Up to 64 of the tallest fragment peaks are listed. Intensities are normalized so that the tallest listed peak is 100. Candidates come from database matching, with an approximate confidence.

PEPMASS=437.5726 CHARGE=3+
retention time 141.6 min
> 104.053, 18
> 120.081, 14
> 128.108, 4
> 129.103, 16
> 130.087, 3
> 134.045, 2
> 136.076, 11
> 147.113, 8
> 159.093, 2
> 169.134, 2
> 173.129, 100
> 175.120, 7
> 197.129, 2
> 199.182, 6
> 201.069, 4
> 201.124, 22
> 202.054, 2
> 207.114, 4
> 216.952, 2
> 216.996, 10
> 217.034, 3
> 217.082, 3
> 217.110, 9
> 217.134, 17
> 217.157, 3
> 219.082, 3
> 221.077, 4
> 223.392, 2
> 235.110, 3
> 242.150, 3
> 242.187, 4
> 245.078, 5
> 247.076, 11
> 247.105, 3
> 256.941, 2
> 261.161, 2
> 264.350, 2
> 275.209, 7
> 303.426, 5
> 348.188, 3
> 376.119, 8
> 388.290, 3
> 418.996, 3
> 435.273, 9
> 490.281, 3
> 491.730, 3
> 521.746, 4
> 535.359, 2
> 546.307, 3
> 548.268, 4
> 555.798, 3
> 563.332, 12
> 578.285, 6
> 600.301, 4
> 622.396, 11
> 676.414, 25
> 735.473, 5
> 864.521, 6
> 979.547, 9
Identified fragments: 147.113 is y1 +K; 275.209 is y2 +K; 388.290 is y3 +L; 535.359 is y4 +F; 622.396 is y5 +S; 735.473 is y6 +I; 864.521 is y7 +E; 979.547 is y8 +D; 490.281 is y8^2+; 555.798 is y9^2+ +M; 201.124 is b2 +SL; 129.103 is y1-H2O; 130.087 is y1-NH3; 173.129 is a2; 207.114 is internal-SF-CO; 217.082 is internal-DE-CO; 219.082 is internal-MD-CO; 235.110 is internal-SF; 242.187 is internal-LK; 245.078 is internal-DE; 247.076 is internal-MD; 261.161 is internal-FL; 376.119 is internal-MDE; 104.053 is immonium M; 120.081 is immonium F
Top hit: SLMDEISFLKK [0.99]
Chemical formula: C59H99N13O18S
Calculated mass: 1309.6952 Da
Precursor error: +0.6 ppm
Backbone bonds with an ion: 9 of 10
Protein: Neurofilament light polypeptide (NEFL, P07196)
Species: Homo sapiens
Precursor neutral mass: 1309.696 Da
Specificity: one end was not made by the enzyme

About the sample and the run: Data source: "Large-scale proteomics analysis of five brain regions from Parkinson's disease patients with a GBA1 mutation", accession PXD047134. The sample originates from Homo sapiens. Recorded for this sample: material: brain tissue; clinical group: idiopathic Parkinson's disease. Enzymatic digestion was performed using trypsin. Peptides were fragmented with HCD and the spectra were recorded on Q Exactive HF.